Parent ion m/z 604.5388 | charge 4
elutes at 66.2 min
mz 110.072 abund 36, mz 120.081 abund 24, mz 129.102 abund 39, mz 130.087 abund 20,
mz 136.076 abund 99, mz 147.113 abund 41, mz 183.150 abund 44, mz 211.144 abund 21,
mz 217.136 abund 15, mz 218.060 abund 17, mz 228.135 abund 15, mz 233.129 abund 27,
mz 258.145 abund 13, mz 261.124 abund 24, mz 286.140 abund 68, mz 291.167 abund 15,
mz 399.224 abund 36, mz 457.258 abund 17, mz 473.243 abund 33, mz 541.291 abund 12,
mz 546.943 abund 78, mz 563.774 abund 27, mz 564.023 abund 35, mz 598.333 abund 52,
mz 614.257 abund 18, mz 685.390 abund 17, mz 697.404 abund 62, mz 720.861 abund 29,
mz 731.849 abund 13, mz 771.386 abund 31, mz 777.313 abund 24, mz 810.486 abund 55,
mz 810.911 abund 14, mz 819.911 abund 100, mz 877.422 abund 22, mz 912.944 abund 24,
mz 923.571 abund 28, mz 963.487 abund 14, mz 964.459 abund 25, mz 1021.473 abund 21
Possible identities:
1. YPLNCADPTSERWFHGHLSGK (99%)
Calculated monoisotopic mass: 2414.1226 Da; Share of listed intensity explained: 68%; Bonds covered: 11 of 20; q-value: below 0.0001; Protein match: Tyrosine-protein phosphatase non-receptor type 11 (Ptpn11, P35235); Protein positions: 100-120; Taxon: Mus musculus; Observed mass: 2414.126 Da
Ion assignments:
ion	m/z
immonium H	110.072
immonium F	120.081
y1-H2O	129.102
y1-NH3	130.087
immonium Y	136.076
y1	147.113
internal PL-CO	183.150
internal PL	211.144
internal NC	218.060
internal LN	228.135
a2	233.129
internal LSG	258.145
b2	261.124
y3	291.167
y14 3+	546.943
y20 4+	563.774
y20 4+ 13C	564.023
y6	598.333
internal PLNCAD	614.257
y12 2+	720.861
y13 2+	771.386
y14-H2O 2+	810.911
y14 2+	819.911
y15 2+	877.422
y16 2+	912.944
y18 2+	1021.473
Probable co-eluting peptide: DGLLIVGVHSAK (2+), giving b3 286.140, b4 399.224, y7 697.404, y8 810.486, y9 923.571

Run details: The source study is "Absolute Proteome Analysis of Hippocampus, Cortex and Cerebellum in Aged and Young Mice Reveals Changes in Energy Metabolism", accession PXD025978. The sample analysed here came from Mus musculus. Recorded for this sample: strain: C57BL/10J; extract: SDS lysate, MED FASP LysC and trypsin digest. Protease used: trypsin. The instrument in this experiment was Q Exactive HF; ions were fragmented by HCD.